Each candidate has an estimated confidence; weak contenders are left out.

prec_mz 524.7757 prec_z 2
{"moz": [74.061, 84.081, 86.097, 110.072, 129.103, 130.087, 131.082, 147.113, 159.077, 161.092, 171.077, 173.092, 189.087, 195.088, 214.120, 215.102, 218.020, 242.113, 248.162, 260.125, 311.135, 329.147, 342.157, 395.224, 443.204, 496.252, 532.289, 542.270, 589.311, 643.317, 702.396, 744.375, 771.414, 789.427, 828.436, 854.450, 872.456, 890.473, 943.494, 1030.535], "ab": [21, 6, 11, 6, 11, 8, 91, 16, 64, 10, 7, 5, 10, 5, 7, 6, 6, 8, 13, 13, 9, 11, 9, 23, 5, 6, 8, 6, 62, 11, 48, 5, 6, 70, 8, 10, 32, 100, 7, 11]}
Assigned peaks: y1 = 147.11, y2 = 248.16, y4 = 532.29, y5 = 589.31, y6 = 702.40, y7 = 789.43, y8 = 890.47, b2 = 159.08, b3 = 260.13, y1-H2O = 129.10, y1-NH3 = 130.09, y7-H2O = 771.41, y9-H2O = 943.49, b3-H2O = 242.11, b4-H2O = 329.15, a2 = 131.08, internal-TS-CO = 161.09, internal-TS-H2O = 171.08, internal-AT = 173.09, internal-TS = 189.09, internal-GH = 195.09, internal-GHF = 342.16, internal-GHFT = 443.20, immonium T = 74.06, immonium K-NH3 = 84.08, immonium L/I = 86.10, immonium H = 110.07
Likeliest peptide: SATSLGHFTK
Posterior probability: 99%
Mods: none | Chemical formula: C46H73N13O15 | Precursor error: +1.8 ppm | Explained intensity: 82% | Backbone bonds with an ion: 7 of 9 | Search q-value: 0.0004 | Protein: Serine/threonine-protein kinase WNK1 (WNK1, Q9H4A3) | Residues: 2309-2318 | Protein's organism: Homo sapiens | Neutral mass: 1047.537 Da | Stretches of unproven order: S1-A2, H7-F8

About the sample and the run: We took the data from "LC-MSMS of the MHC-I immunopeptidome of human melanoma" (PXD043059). The specimen is from Homo sapiens. Experimental condition: extract: MHC class I immunoprecipitated peptides. Protease digestion: not performed. The instrument in this experiment was orbitrap.